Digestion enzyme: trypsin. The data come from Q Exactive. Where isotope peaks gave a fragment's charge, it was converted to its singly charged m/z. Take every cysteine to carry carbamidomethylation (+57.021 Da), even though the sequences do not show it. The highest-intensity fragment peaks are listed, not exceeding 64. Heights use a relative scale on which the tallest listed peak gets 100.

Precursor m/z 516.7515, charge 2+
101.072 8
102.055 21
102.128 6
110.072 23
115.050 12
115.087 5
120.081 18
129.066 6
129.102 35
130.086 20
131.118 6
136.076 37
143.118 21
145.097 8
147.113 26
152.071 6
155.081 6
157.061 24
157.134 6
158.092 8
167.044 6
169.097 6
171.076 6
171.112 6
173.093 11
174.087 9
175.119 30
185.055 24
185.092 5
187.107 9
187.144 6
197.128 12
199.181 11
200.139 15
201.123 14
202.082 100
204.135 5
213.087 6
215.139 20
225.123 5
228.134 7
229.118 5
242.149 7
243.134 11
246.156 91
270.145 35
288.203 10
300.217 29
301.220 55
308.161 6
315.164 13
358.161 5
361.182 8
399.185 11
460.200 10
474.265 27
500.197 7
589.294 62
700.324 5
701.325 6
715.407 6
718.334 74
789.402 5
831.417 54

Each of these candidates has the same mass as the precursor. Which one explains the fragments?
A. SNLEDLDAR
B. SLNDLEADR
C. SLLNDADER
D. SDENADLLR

A

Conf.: firm
Ions assigned: immonium E (102.055), y(1)-NH3 (158.092), a(2) (174.087), y(1) (175.119), b(2)-NH3 (185.055), int. NL-CO (200.139), int. DL-CO (201.123), b(2) (202.082), int. LE-CO (215.139), int. LE-H2O (225.123), int. NL (228.134), int. DL (229.118), int. LE (243.134), y(2) (246.156), b(3) (315.164), int. LED (358.161), y(3) (361.182), y(4) (474.265), y(5) (589.294), y(6)-H2O (700.324), y(6) (718.334), y(7) (831.417)